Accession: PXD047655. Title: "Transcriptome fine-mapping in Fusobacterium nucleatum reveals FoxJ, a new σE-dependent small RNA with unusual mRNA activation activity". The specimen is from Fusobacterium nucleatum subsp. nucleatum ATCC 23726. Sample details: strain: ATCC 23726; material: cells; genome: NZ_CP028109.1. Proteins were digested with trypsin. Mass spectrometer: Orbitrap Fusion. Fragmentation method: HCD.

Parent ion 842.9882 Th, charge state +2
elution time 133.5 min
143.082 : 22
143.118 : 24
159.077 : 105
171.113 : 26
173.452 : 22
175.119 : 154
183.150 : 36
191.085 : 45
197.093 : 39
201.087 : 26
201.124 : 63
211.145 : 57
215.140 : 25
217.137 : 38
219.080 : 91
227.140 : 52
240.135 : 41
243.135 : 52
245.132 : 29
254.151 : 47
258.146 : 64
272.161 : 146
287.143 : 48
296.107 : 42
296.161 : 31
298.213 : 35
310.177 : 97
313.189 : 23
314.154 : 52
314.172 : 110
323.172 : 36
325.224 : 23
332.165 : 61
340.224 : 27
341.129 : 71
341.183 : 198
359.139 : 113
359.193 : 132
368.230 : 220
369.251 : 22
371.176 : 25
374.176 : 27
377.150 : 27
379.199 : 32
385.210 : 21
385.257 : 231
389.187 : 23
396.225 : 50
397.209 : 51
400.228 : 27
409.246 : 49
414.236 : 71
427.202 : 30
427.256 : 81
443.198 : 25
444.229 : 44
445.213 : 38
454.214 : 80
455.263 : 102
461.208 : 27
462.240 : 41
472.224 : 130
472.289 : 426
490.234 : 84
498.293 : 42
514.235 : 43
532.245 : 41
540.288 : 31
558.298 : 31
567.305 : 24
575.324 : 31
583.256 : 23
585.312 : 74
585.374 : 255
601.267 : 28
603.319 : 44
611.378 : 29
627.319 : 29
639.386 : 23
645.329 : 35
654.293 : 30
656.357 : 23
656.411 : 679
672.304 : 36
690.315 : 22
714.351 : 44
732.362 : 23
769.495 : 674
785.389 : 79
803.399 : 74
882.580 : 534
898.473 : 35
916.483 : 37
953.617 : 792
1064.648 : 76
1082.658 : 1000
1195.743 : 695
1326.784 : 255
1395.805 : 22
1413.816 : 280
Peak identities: 175.119 is y1 +R, 385.257 is y3 +PL, 472.289 is y4 +S, 585.374 is y5 +L, 656.411 is y6 +A, 769.495 is y7 +I, 882.580 is y8 +L, 953.617 is y9 +A, 1082.658 is y10 +E, 1195.743 is y11 +L, 1326.784 is y12 +M, 1413.816 is y13 +S, 159.077 is b2 +TG, 272.161 is b3 +L, 359.193 is b4 +S, 490.234 is b5 +M, 603.319 is b6 +L, 732.362 is b7 +E, 803.399 is b8 +A, 916.483 is b9 +L, 368.230 is y3-NH3, 455.263 is y4-NH3, 639.386 is y6-NH3, 1064.648 is y10-H2O, 1395.805 is y13-H2O, 254.151 is b3-H2O, 341.183 is b4-H2O, 472.224 is b5-H2O, 585.312 is b6-H2O, 714.351 is b7-H2O, 785.389 is b8-H2O, 898.473 is b9-H2O, 462.240 is a5, 575.324 is a6, 143.118 is internal GL-CO, 171.113 is internal GL, 183.150 is internal PL-CO, 191.085 is internal SM-CO, 201.087 is internal EA, 201.124 is internal LS, 211.145 is internal PL, 215.140 is internal LE-CO, 217.137 is internal ML-CO, 219.080 is internal SM, 240.135 is internal GLS-H2O, 243.135 is internal LE, 245.132 is internal ML, 258.146 is internal GLS, 296.161 is internal LEA-H2O, 298.213 is internal ALI, 314.154 is internal LSM-H2O, 314.172 is internal LEA, 332.165 is internal LSM, 369.251 is internal ALIA, 374.176 is internal MLE, 389.187 is internal GLSM, 427.256 is internal LEAL, 445.213 is internal MLEA, 461.208 is internal SMLE
Best hit: TGLSMLEALIALSPLR
Match probability: 0.70
Close rivals: TGLSMLEALIAISPLR (confidence 0.25)